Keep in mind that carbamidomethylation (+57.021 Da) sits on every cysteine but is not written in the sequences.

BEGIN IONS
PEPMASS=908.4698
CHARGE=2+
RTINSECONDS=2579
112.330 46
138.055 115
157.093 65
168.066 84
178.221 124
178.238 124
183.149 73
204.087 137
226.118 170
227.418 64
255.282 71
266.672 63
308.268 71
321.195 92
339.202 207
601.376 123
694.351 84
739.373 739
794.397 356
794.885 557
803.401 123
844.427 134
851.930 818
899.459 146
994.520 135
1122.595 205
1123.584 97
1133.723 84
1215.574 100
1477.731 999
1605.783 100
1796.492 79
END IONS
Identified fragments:
183.15,a2
226.12,internal PQ
321.20,b3-18
339.20,b3
601.38,y5
694.35,b6
739.37,y13^2+
794.40,y14-18^2+
794.89,y14-17^2+
803.40,y14^2+
851.93,y15^2+
899.46,precursor-18^2+
994.52,y8
1122.60,y10
1215.57,b11
1477.73,y13
1605.78,y14
Potential peptides: {"LPQPEEGATYEGIQRK": 0.90}
PTMs: none
Elemental formula: C79H126N22O27
Calculated monoisotopic mass: 1814.9163 Da
Measured neutral mass: 1814.925 Da
Order taken from the database: P4-E6, G7-A8, T9-E11, G12-K16

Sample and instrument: Enzymatic digestion was performed using trypsin. The peptide ions were fragmented by HCD; the mass spectrometer was Orbitrap Fusion Lumos.